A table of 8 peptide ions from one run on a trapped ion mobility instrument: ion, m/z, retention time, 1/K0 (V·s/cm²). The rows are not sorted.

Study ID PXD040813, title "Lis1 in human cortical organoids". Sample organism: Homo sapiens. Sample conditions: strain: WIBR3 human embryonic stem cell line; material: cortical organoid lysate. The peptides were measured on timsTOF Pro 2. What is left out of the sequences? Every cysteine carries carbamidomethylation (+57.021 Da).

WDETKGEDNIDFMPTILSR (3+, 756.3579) RT 69.3 min; 1/K0 = 0.870
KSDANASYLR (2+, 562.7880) RT 7.7 min; 1/K0 = 0.870
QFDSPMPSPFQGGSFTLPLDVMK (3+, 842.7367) RT 93.9 min; 1/K0 = 0.929
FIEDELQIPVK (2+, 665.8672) RT 59.6 min; 1/K0 = 0.919
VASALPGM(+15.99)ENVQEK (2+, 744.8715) RT 24.6 min; 1/K0 = 0.967
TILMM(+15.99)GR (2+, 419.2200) RT 19.5 min; 1/K0 = 0.725
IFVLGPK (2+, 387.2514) RT 39.5 min; 1/K0 = 0.723
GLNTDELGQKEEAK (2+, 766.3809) RT 17.5 min; 1/K0 = 0.996